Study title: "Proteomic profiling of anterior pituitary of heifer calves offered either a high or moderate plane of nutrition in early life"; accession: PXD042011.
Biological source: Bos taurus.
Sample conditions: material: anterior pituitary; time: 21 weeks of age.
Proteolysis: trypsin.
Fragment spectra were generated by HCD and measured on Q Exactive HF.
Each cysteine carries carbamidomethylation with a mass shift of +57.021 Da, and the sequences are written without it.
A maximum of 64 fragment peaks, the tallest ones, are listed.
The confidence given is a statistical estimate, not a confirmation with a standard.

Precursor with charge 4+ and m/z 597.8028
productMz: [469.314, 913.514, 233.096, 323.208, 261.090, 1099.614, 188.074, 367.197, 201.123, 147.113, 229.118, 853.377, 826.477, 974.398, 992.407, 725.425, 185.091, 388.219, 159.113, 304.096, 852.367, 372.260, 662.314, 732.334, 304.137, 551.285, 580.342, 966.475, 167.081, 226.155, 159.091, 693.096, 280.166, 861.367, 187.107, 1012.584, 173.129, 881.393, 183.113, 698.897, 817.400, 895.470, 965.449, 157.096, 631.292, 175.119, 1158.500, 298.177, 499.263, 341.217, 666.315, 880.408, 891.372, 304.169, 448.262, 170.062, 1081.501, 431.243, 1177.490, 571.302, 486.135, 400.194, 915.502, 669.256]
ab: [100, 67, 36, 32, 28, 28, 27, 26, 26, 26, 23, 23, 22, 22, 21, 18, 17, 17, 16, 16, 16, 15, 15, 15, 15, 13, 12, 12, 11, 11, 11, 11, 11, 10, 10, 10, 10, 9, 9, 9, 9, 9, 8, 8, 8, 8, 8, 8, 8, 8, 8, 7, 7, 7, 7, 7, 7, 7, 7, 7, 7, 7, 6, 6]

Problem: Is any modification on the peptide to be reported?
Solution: No modifications to list.

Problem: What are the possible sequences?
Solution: METTHSFGTPSISVSTQQPPKK
ID confidence: 99%
Also possible: nothing close

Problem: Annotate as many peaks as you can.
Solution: {"y1": 147.11, "internal PS-CO": 157.10, "internal SV-CO": 159.11, "internal PS-H2O": 167.08, "internal SI-CO": 173.13, "internal SI-H2O": 183.11, "internal PS": 185.09, "internal SV": 187.11, "internal SI": 201.12, "internal PK": 226.16, "a2": 233.10, "b2": 261.09, "internal PSI-H2O": 280.17, "internal PSI": 298.18, "internal PPK": 323.21, "y3": 372.26, "y8-H2O++": 448.26, "y4": 469.31, "y5-NH3": 580.34, "b6-H2O": 669.26, "y13++": 698.90, "y6": 725.43, "y7": 826.48, "b8": 891.37, "y8": 913.51, "b9-H2O": 974.40, "b9": 992.41, "y9": 1012.58, "y10": 1099.61, "b11-H2O": 1158.50}

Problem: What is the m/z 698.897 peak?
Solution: The peak at m/z 698.897 is y13++: the last 13 residues (PSISVSTQQPPKK), charge 2+.